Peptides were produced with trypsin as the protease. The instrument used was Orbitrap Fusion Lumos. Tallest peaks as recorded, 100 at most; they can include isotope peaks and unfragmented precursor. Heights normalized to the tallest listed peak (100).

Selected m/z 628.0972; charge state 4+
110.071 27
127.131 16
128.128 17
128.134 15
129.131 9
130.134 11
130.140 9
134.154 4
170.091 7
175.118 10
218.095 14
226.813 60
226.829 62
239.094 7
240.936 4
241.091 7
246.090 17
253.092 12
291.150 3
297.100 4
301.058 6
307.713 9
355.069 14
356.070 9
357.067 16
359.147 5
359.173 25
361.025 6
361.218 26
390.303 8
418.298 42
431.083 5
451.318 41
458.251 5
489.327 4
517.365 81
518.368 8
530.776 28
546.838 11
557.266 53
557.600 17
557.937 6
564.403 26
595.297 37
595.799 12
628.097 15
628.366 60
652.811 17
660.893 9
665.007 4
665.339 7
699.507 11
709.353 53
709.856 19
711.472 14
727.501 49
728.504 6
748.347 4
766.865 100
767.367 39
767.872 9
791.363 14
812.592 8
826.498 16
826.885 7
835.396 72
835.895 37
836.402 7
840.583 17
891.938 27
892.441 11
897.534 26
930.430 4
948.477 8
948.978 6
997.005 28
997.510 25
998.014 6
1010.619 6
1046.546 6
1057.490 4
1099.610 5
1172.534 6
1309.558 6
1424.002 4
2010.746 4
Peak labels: 766.865 -> y15++; 517.365 -> b2; 835.396 -> y16++; 557.266 -> y16+++; 709.353 -> y14++; 727.501 -> b4; 418.298 -> b1; 767.367 -> y15++ isotope; 595.297 -> y12++; 835.895 -> y16++ isotope; 530.776 -> y11++; 997.005 -> y19++; 891.938 -> y17++; 110.071 -> Imm-H; 361.218 -> y3; 997.510 -> y19++ isotope; 709.856 -> y14++ isotope; 557.600 -> y16+++ isotope; 840.583 -> b5; 652.811 -> y13++; 128.128 -> tag reporter; 127.131 -> tag reporter; 128.134 -> tag reporter; 628.097 -> precursor++++; 791.363 -> y9; 595.799 -> y12++ isotope; 253.092 -> internal HD; 546.838 -> b7++; 699.507 -> a4; 130.134 -> tag reporter; 892.441 -> y17++ isotope; 175.118 -> y1; 129.131 -> tag reporter; 767.872 -> y15++ 2nd isotope; 660.893 -> b9++; 130.140 -> tag reporter; 518.368 -> b2 isotope; 812.592 -> a5; 390.303 -> a1; 948.477 -> y18++; 836.402 -> y16++ 2nd isotope; 826.885 -> y16-NH3++; 665.339 -> y19+++ isotope; 557.937 -> y16+++ 2nd isotope; 998.014 -> y19++ 2nd isotope; 1046.546 -> y20++; 728.504 -> b4 isotope; 948.978 -> y18++ isotope; 489.327 -> b6++; 930.430 -> y10-NH3; 134.154 -> tag reporter; 665.007 -> y19+++
Call: [+304.2071]-IVPLIHDIDELRGGGGSDSVR
ID confidence: 0.99
PTMs: a TMTpro tag on the N-terminus
Calculated monoisotopic mass: 2508.3621 Da
Matched intensity: 68%
Bonds covered: 13 of 20
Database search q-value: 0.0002
Measured neutral mass: 2508.360 Da
Stretches of unproven order: L11-R12, G13-D18, S19-V20